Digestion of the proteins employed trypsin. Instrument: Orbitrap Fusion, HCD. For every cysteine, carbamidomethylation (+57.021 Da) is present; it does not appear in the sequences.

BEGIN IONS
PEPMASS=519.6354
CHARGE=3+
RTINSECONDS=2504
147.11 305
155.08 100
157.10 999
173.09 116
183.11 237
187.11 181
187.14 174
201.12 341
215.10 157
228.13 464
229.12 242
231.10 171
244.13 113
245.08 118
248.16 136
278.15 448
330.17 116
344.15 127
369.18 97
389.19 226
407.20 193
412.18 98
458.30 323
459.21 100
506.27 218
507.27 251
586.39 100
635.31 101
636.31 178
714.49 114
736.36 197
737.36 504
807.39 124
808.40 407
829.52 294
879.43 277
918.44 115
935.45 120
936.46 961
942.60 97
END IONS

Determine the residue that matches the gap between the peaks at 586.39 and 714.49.
The spacing comes out at 128.10. That corresponds to lysine (K), residue mass 128.09.

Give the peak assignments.
147.11 = y1 +K | 248.16 = y2 +T | 458.30 = y4 +PI | 586.39 = y5 +K | 714.49 = y6 +K | 829.52 = y7 +N(+0.98) | 942.60 = y8 +I | 229.12 = b2 +VE | 344.15 = b3 +D | 201.12 = a2 | 330.17 = internal TIN(+0.98)

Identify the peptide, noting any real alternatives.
{"VEDVATIN(+0.98)KKPITK": "firm"}

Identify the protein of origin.
Large ribosomal subunit protein uL23 (rplW, Q8RIF7), residues 51 to 64.